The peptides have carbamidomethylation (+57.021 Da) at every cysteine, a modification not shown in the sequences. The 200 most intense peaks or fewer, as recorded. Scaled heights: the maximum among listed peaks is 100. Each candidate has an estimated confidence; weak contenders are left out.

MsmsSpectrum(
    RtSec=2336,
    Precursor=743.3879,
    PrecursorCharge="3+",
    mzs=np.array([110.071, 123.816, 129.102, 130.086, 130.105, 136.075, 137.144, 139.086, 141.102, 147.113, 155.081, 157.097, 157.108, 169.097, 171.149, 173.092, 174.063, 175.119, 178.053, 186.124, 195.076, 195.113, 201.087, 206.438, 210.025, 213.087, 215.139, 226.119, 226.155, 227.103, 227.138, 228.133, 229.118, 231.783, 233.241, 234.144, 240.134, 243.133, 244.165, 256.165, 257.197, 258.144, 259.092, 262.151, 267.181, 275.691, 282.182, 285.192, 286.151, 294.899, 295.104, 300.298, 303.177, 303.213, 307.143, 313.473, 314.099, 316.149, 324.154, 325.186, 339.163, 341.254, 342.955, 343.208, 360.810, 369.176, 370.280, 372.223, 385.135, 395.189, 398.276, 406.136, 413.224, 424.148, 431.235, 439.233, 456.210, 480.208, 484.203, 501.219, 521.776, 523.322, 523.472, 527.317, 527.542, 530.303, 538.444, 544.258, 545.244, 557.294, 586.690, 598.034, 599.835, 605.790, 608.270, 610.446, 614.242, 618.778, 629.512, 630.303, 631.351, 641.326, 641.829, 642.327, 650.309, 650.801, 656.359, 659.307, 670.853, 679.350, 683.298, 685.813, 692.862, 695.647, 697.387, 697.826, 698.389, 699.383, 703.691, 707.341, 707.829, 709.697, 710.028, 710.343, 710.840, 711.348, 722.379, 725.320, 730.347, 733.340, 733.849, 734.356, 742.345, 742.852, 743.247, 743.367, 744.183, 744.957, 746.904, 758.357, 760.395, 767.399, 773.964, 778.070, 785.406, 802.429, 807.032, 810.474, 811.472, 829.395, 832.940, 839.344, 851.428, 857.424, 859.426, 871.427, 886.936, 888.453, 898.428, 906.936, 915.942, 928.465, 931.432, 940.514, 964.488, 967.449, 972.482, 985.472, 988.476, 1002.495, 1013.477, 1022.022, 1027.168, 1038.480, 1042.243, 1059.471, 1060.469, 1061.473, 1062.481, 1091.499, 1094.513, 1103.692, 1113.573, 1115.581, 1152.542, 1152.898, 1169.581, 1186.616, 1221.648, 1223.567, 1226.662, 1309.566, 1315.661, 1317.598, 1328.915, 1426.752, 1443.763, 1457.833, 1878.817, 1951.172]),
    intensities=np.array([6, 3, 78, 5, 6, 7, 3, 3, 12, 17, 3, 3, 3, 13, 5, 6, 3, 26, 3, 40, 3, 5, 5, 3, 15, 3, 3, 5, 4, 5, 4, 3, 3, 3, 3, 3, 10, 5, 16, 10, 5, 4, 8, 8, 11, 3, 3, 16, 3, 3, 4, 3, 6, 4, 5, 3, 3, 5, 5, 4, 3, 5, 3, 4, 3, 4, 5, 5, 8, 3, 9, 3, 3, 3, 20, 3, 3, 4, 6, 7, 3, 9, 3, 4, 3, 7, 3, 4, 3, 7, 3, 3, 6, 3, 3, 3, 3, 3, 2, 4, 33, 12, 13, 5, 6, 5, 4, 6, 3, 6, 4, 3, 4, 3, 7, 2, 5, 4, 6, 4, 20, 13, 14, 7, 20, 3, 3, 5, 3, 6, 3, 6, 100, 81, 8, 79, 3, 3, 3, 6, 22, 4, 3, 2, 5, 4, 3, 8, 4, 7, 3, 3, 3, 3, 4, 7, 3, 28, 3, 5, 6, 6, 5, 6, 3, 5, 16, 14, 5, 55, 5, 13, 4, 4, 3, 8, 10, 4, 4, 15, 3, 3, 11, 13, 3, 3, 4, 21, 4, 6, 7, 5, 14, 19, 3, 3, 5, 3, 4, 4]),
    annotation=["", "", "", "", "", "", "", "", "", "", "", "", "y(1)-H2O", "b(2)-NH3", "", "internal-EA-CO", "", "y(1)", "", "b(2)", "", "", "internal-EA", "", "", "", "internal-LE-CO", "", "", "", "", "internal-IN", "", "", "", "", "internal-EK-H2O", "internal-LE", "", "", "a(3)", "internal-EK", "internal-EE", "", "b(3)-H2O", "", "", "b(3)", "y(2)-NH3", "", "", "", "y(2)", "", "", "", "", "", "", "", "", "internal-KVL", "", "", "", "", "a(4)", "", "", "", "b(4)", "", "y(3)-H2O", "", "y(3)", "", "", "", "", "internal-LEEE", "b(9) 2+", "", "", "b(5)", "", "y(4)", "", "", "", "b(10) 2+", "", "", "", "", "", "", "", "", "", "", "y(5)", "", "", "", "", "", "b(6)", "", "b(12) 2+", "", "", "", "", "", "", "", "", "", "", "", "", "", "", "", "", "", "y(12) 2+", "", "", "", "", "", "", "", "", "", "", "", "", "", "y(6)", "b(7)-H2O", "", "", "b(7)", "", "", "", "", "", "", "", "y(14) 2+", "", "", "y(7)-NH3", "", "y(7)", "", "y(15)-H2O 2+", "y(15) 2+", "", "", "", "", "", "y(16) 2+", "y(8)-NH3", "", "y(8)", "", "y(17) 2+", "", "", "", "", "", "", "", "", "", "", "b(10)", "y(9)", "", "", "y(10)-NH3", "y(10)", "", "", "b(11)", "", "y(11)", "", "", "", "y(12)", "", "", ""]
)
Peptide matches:
1. GKVLEEEKEAINQETVQQR | 0.99
Elemental formula: C93H158N28O35 | Monoisotopic mass: 2227.1444 Da | Intensity explained: 33% | Source protein: Microtubule-associated protein 2 (MAP2, P11137) | Residues: 405-423 | Taxon: Homo sapiens | Neutral mass: 2227.142 Da | Residues the ladder does not order: G1-K2

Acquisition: organism=Homo sapiens. Conditions of this sample: clinical group: histologically normal; time: adult; material: frontal cortex; extract: basic reversed-phase peptide fractionation; method: basic reversed-phase fractionation, LTQ Orbitrap Elite; fraction: 05. Ions fragmented via HCD.